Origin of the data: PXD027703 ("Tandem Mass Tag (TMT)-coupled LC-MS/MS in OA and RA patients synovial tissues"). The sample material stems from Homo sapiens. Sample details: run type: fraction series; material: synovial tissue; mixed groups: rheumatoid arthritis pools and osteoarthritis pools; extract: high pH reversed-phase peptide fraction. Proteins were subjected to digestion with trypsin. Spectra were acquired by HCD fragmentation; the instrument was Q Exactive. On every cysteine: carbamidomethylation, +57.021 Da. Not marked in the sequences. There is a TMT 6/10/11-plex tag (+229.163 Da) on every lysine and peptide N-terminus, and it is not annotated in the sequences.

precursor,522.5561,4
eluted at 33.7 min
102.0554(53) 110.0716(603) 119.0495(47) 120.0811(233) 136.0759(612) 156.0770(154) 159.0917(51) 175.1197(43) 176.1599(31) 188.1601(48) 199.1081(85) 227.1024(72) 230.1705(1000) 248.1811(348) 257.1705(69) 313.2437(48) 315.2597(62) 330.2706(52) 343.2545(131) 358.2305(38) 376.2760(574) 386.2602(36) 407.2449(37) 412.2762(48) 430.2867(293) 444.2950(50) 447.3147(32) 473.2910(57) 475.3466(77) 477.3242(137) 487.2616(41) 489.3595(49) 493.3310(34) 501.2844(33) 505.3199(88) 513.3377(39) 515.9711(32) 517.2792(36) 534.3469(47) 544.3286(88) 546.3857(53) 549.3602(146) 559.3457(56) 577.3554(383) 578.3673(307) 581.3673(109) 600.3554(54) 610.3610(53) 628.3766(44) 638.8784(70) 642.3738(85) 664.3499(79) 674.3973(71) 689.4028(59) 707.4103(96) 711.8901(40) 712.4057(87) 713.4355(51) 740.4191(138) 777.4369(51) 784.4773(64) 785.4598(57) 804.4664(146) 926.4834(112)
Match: LSFYADKPETTK
Certainty: almost certain
Elemental formula: C88[13C]12H158N17[15N]3O27
Monoisotopic mass: 2086.1919 Da
Matched intensity: 65%
Backbone bonds with an ion: 11 of 11
Protein match: Alpha-1-acid glycoprotein 2 (ORM2, P19652)
Position in protein: 142-153
Organism: Homo sapiens
Observed mass: 2086.195 Da
Explained peaks:
m/z 102.0554: imm E
m/z 120.0811: imm F
m/z 136.0759: imm Y
m/z 199.1081: internal PE-28
m/z 227.1024: internal PE
m/z 230.1705: tag ion
m/z 315.2597: a(1)
m/z 343.2545: b(1)
m/z 376.2760: y(1)
m/z 412.2762: b(2)-18
m/z 430.2867: b(2)
m/z 473.2910: internal DK
m/z 477.3242: y(2)
m/z 544.3286: internal ADK
m/z 549.3602: a(3)
m/z 559.3457: b(3)-18
m/z 577.3554: b(3)
m/z 578.3673: y(3)
m/z 581.3673: y(6)^2
m/z 638.8784: y(7)^2
m/z 642.3738: b(7)^2
m/z 674.3973: y(8)^2
m/z 689.4028: y(4)-18
m/z 707.4103: y(4)
m/z 740.4191: b(4)
m/z 804.4664: y(5)
m/z 926.4834: b(6)